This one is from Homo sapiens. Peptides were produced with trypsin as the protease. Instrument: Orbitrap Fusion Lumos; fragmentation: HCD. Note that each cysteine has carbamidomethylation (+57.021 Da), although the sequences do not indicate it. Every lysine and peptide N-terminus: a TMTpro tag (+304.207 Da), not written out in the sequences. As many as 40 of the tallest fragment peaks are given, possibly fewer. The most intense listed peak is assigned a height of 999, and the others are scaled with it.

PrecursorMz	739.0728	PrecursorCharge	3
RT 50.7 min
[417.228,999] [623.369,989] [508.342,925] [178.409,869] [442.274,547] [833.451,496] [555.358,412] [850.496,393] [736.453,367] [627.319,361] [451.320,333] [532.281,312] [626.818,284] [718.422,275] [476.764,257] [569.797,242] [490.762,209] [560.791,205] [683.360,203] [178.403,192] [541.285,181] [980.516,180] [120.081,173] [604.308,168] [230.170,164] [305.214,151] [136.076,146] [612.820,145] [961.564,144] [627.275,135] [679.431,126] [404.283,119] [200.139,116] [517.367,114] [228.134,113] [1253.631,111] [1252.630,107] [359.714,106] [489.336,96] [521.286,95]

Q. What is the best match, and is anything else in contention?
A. HLYDFTGNLNLDGK
Estimated confidence: very high
Close rivals: none

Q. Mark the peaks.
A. y1 (451.320), y2 (508.342), y3 (623.369), y4 (736.453), y5 (850.496), b1 (442.274), b2 (555.358), b3 (718.422), b3^2+ (359.714), b4 (833.451), b4^2+ (417.228), b5 (980.516), b5^2+ (490.762), b6^2+ (541.285), b7^2+ (569.797), b8 (1252.630), b8^2+ (626.818), b9^2+ (683.360), b6-H2O^2+ (532.281), b7-H2O^2+ (560.791), internal NL-CO (200.139), internal NL (228.134), imm. F (120.081), imm. Y (136.076), intact tag (305.214), b8^2+ isotope (627.319), b8 isotope (1253.631)

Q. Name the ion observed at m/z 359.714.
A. For m/z 359.714, the assignment is b3^2+: the first 3 residues (HLY), charge 2+.